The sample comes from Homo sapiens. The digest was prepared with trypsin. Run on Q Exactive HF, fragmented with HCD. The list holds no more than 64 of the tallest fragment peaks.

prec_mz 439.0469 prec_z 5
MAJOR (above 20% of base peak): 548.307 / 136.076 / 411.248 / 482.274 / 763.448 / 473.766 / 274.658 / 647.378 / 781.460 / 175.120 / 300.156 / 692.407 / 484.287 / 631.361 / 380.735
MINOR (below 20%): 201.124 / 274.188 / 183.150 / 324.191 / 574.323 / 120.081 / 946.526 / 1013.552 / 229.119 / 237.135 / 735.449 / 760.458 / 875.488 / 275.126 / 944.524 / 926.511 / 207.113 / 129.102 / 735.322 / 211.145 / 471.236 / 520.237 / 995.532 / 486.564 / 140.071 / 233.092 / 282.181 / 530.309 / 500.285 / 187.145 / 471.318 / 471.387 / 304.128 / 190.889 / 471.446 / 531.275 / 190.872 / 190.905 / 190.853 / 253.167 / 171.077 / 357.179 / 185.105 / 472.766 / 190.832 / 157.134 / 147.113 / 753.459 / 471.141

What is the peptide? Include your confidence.
ETLRPLAYSTLADLVHHVR
Posterior probability: 0.99
Lower-ranked matches: n/a

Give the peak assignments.
| m/z | ion |
|---|---|
| 548.31 | y(4) |
| 136.08 | Imm-Y |
| 411.25 | y(3) |
| 482.27 | b(4)-H2O |
| 763.45 | b(7)-H2O |
| 473.77 | y(8) 2+ |
| 274.66 | y(4) 2+ |
| 647.38 | y(5) |
| 781.46 | b(7) |
| 175.12 | y(1) |
| 300.16 | int(LAD) |
| 692.41 | b(6)-H2O |
| 380.74 | y(6) 2+ |
| 201.12 | int(DL-CO) |
| 274.19 | y(2) |
| 183.15 | int(PL-CO) |
| 324.19 | y(5) 2+ |
| 946.53 | y(8) |
| 1013.55 | b(9)-H2O |
| 229.12 | int(DL) |
| 237.14 | int(VH) |
| 760.46 | y(6) |
| 875.49 | y(7) |
| 275.13 | int(HH) |
| 944.52 | b(8) |
| 926.51 | b(8)-H2O |
| 211.15 | int(PL) |
| 282.18 | int(PLA) |
| 530.31 | y(9) 2+ |
| 500.29 | b(4) |
| 472.77 | b(8) 2+ |

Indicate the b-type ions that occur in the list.
b4, b7 and b8.